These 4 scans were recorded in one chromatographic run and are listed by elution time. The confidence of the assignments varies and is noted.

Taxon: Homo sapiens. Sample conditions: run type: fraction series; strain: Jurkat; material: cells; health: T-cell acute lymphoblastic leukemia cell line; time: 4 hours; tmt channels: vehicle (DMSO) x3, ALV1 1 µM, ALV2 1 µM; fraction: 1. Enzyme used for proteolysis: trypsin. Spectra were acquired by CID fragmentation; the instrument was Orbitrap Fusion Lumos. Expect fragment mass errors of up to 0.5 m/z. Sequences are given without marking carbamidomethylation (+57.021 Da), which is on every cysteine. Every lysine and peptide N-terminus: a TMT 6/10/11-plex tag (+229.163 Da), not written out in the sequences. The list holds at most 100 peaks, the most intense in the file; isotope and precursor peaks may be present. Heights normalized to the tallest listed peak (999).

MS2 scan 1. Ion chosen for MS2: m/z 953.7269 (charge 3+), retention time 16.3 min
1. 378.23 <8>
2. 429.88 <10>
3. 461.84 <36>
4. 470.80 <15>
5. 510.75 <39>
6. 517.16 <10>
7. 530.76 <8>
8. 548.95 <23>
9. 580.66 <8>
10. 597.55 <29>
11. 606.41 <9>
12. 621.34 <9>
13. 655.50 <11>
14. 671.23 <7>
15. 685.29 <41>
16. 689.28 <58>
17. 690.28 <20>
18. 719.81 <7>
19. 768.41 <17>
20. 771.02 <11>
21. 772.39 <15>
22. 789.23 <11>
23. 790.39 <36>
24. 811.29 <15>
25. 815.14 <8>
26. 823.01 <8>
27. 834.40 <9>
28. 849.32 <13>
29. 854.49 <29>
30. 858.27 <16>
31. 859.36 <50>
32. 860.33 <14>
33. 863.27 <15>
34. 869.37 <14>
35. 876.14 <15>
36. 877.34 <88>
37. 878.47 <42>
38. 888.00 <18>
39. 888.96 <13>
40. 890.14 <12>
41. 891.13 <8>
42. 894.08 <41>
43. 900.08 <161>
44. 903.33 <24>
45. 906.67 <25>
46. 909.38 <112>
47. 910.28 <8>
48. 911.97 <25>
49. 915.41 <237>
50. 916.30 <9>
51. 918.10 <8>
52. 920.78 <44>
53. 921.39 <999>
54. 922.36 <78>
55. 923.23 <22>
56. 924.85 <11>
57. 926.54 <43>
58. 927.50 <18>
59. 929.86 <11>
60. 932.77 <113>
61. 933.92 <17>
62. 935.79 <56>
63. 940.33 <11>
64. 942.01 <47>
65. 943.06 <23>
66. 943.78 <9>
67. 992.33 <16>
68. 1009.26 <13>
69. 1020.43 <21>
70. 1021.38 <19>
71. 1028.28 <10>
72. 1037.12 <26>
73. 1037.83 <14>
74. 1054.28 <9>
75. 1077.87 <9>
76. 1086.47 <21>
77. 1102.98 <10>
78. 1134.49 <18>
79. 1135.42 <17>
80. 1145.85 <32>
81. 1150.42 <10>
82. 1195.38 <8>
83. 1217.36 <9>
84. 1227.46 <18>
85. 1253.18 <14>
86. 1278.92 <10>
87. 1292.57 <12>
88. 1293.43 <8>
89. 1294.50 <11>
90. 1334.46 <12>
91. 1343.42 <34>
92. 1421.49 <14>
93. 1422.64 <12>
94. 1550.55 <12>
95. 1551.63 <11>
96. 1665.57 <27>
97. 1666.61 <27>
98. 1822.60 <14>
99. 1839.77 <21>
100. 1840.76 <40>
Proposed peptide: VSTGDTSPCGTEEDSSPAS[Phospho]PM[Oxidation]HER (confidence 95%)
Peak identities: 461.84 y8-H3PO4^2 | 510.75 y8^2 | 548.95 y10-H3PO4^2 | 685.29 y5 | 689.28 b5 | 690.28 b5 13C | 790.39 b6 | 854.49 y15-H2O^2 | 859.36 b7-H2O | 860.33 b7-H2O 13C | 877.34 b7 | 878.47 b7 13C | 921.39 p-H3PO4^3 | 1020.43 y8 | 1037.12 y19-H3PO4^2 | 1665.57 b14 | 1666.61 b14 13C | 1839.77 b16

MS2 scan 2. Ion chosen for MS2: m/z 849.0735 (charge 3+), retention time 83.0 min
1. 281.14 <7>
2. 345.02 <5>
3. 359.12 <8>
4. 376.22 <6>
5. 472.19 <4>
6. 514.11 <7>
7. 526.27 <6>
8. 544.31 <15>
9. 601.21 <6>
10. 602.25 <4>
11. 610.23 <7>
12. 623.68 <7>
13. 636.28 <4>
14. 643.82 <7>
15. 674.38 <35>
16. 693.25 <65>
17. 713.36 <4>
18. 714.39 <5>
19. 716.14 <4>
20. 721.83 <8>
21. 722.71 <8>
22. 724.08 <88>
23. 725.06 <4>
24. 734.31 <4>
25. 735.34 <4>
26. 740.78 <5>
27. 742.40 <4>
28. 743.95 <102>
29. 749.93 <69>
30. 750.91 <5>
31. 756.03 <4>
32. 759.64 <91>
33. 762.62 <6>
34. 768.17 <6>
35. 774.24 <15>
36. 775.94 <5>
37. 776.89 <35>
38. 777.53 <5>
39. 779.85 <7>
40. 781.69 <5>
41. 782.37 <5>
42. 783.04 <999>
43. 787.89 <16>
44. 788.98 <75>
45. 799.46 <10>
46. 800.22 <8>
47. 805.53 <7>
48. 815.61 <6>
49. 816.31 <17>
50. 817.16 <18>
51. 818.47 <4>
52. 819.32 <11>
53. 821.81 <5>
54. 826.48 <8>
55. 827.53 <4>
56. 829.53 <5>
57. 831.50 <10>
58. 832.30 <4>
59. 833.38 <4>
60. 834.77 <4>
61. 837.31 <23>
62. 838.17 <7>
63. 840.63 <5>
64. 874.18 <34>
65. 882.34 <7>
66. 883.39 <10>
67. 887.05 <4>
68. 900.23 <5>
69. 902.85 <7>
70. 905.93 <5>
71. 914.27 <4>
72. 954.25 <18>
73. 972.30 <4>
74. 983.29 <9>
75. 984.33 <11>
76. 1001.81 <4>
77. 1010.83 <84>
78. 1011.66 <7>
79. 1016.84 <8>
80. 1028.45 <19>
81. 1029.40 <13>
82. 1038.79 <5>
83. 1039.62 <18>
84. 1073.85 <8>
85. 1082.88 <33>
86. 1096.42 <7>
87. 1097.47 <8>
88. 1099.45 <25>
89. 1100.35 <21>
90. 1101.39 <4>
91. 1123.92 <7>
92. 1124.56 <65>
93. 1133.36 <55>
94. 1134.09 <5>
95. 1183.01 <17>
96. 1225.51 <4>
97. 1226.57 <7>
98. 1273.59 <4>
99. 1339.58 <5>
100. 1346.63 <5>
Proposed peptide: DKEEEEEVAGGDCIGSTVY (confidence 99%)
Peak identities: 724.08 b8^2 | 759.64 b9^2 | 874.18 b12^2 | 1010.83 b14^2 | 1082.88 b16^2 | 1099.45 y11 | 1100.35 y11 13C | 1133.36 b17^2

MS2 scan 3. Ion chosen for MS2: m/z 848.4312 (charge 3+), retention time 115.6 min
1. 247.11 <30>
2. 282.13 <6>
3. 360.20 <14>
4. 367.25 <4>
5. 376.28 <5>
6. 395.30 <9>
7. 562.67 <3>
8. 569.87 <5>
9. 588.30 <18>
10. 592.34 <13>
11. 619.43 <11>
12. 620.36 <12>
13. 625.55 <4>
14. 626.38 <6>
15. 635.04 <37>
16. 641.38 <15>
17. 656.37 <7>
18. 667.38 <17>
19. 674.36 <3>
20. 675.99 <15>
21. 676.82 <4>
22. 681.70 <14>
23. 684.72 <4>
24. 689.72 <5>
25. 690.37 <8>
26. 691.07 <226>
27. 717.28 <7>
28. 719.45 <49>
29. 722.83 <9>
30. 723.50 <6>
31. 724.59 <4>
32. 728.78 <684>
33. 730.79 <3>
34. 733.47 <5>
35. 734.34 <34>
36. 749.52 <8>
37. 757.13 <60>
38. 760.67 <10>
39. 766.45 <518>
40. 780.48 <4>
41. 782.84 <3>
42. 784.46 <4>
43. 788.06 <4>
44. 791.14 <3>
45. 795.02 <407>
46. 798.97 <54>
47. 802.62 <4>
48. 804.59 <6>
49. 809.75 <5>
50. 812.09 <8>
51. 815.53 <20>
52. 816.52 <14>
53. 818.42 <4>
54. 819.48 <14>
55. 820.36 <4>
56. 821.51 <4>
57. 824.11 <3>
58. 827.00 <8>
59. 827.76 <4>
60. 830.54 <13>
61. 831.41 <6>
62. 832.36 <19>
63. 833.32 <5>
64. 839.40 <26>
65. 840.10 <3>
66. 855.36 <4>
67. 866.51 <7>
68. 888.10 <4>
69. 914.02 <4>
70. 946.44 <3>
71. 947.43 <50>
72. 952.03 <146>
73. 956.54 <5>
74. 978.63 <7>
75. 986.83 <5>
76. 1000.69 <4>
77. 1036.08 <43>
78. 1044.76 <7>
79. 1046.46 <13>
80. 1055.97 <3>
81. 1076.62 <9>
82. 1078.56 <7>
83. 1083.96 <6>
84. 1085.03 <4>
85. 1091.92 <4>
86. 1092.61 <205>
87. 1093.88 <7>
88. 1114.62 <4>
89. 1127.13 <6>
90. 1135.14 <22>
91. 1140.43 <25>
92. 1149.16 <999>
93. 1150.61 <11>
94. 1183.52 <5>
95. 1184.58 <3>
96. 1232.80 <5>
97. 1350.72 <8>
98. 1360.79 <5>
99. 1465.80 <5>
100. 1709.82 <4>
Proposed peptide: ENDEDDVHQRPLPQPALLPM (confidence 99%)
Peak identities: 247.11 y2 | 635.04 b14^3 | 691.07 y18^3 or b16^3 | 728.78 b17^3 | 734.34 b10^2 | 766.45 b18^3 | 798.97 y14^2 | 839.40 b12^2 | 947.43 b6 | 952.03 b14^2 | 1092.61 b17^2 | 1149.16 b18^2

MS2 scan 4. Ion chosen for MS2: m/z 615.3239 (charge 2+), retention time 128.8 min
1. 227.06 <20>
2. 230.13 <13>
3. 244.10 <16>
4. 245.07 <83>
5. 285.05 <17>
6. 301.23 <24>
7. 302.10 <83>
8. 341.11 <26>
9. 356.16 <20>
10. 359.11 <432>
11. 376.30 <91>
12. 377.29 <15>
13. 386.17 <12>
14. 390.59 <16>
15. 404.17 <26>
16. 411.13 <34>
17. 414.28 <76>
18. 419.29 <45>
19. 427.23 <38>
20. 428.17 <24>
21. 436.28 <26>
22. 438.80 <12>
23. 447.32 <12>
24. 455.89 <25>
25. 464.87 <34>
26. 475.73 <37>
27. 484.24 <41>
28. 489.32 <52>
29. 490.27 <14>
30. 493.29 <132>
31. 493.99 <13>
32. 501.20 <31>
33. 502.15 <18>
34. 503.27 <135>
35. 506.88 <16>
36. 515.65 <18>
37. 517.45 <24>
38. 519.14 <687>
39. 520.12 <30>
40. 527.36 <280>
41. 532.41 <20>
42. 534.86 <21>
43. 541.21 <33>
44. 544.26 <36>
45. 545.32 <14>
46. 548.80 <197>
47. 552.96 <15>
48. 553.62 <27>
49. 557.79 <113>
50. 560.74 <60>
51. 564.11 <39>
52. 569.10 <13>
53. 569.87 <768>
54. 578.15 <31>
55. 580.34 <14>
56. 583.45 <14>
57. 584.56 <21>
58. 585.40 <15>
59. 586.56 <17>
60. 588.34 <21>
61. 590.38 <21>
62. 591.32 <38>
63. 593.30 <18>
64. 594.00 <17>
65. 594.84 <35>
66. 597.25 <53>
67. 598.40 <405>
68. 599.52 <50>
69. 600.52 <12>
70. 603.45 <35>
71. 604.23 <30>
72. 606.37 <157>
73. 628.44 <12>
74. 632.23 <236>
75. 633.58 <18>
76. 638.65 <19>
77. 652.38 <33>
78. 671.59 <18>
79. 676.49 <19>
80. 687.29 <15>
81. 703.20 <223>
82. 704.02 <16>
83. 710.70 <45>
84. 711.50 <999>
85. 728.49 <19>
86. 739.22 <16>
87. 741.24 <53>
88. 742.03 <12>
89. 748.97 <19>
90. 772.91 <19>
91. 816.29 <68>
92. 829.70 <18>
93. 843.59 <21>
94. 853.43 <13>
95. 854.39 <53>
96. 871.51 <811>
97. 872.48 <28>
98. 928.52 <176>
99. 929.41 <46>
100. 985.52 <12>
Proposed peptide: ALLALCGGED[Dehydrated] (confidence 50%) / ALLALCGGE[Dehydrated]D (confidence 40%)
Localization is not certain.
Peak identities for the leading candidate: 245.07 y2 | 301.23 b1 | 302.10 y3 | 341.11 y4-H2O | 359.11 y4 | 414.28 b2 | 501.20 y5-H2O | 519.14 y5 | 520.12 y5 13C | 527.36 b3 | 598.40 b4 | 599.52 b4 13C | 606.37 p-H2O^2 | 632.23 y6 | 703.20 y7 | 704.02 y7 13C | 711.50 b5 | 816.29 y8 | 871.51 b6 | 872.48 b6 13C | 928.52 b7